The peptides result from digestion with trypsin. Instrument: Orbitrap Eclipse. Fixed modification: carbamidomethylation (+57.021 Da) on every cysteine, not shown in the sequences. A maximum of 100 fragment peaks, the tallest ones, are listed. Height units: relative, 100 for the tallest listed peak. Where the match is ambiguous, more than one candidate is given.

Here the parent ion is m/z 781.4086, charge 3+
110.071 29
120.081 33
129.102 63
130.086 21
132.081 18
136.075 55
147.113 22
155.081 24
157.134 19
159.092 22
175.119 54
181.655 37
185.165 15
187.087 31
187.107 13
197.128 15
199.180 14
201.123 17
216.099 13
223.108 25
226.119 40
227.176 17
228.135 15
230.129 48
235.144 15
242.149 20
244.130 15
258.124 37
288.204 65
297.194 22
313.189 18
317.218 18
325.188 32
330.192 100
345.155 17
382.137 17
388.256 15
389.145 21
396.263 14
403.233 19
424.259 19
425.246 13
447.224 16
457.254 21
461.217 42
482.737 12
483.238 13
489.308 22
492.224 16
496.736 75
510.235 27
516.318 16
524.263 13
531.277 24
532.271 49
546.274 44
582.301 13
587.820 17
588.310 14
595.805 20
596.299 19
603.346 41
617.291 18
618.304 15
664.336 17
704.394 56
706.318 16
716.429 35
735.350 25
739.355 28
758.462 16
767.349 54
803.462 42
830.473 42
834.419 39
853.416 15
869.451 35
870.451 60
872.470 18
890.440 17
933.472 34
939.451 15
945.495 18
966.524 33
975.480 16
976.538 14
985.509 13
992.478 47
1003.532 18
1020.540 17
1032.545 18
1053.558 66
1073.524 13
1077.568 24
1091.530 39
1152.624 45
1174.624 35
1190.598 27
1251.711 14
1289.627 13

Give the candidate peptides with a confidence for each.
AWKDEHPGAVVVSYVNTTAAVK [secure]

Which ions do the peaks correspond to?
496.736 b9(2+), 1053.558 y10, 129.102 y1-H2O, 704.394 y7, 136.075 Y immonium, 767.349 b6, 230.129 a2, 992.478 b9, 1152.624 y11, 546.274 b10(2+), 803.462 y8, 461.217 b8(2+), 226.119 int(PGA), 1091.530 b10, 258.124 b2, 966.524 y9, 325.188 int(PGAV), 110.071 H immonium, 739.355 a6, 510.235 int(KDEH), 1190.598 b11, 489.308 y5, 159.092 W immonium, 147.113 y1, 130.086 y1-NH3, 595.805 b11(2+), 242.149 int(AAV), 424.259 int(PGAVV), 317.218 y3, 382.137 int(DEH), 228.135 int(GAV), 388.256 y4, 244.130 int(TAA), 1251.711 y12, 1073.524 b10-H2O, 483.238 b4-H2O

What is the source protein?
Quinolinate synthase (nadA, P9WJK1), residues 127 to 148.

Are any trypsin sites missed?
The missed-cleavage count is 1, with no cut after K3.